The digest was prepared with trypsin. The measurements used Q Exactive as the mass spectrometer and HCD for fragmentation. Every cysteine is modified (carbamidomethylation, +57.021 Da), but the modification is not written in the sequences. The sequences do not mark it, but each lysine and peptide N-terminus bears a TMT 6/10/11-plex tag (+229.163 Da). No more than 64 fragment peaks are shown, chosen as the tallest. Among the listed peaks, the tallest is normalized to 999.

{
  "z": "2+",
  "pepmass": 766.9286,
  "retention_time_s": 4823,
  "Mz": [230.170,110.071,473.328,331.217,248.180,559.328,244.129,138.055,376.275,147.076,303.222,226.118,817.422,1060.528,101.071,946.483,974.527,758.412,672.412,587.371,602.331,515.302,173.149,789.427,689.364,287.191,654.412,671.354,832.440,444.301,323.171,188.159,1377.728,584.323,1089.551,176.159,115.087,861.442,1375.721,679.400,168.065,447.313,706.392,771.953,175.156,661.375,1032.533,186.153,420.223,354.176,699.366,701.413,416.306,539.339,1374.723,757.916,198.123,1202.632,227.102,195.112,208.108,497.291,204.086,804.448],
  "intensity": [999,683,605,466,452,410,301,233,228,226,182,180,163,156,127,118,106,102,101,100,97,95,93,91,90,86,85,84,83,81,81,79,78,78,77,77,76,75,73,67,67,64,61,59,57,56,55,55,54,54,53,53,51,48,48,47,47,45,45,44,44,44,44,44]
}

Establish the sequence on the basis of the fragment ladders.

A precursor at m/z 766.9286 with charge 2+ means a neutral mass of 1531.843 Da.

y ions read from the C-terminal end; the starting point is water plus a proton (19.018):
y1 376.275: +357.257 = K(+229.16)
y2 473.328: +97.053 = P
y3 587.371: +114.043 = N
y4 701.413: +114.042 = N
y5 861.442: +160.029 = C(+57.02)
y6 974.527: +113.085 = L/I
y7 1089.551: +115.024 = D
y8 1202.632: +113.081 = L/I
Subtract the last y ion from the whole peptide (MH+): 330.22 = T with the terminal +229.16

b ions: N-terminus first, starting mass one proton (1.007):
b1 331.217: +330.210 = T with the terminal +229.16
b2 444.301: +113.084 = L/I
b3 559.328: +115.027 = D
b4 672.412: +113.084 = L/I
b5 832.440: +160.028 = C(+57.02)
b6 946.483: +114.043 = N
b7 1060.528: +114.045 = N
What remains between the final b ion and the whole peptide (MH+, less water)? 454.31 = a gap (could be K(+229.16) + P, in either order)

TIDLCNNPK, calculated mass 1531.843 Da, is the peptide that was matched. These steps cannot tell L from I.

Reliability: 99%
Assignments:
376.275  y1
473.328  y2
587.371  y3
701.413  y4
861.442  y5
974.527  y6
1089.551  y7
1202.632  y8
331.217  b1
444.301  b2
559.328  b3
672.412  b4
832.440  b5
946.483  b6
1060.528  b7
303.222  a1
416.306  a2
804.448  a5
1032.533  a7
757.916  prec-H2O^2
758.412  prec-NH3^2
230.170  tag ion